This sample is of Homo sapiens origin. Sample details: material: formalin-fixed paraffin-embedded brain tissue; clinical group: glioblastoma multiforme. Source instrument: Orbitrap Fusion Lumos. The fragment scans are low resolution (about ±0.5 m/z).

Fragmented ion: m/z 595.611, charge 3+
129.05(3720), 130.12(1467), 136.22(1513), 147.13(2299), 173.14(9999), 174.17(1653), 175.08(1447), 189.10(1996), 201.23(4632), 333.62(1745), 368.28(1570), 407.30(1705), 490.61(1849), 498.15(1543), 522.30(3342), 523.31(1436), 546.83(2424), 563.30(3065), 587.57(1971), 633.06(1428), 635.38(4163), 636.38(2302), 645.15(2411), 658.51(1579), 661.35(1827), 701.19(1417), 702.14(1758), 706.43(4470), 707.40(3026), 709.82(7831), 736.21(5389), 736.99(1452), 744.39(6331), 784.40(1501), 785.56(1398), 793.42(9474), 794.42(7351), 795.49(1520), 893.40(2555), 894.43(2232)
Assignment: SLS[Phospho]PGKENVSALDMEK (probable, 95%)
Formula: C71H122N19O30PS | Theoretical neutral mass: 1783.8063 Da | Intensity explained: 48% | Bonds covered: 8 of 15 | Stretches of unproven order: S1-L2, P4-N8, L12-D13, M14-E15
Explained peaks: 147.13 [y1] | 173.14 [a2] | 201.23 [b2] | 368.28 [b3] | 407.30 [y3] | 522.30 [y4 or b5] | 563.30 [precursor-H3PO4+++] | 635.38 [y5] | 636.38 [y5 isotope] | 706.43 [y6] | 709.82 [y13++] | 793.42 [y7] | 893.40 [b8]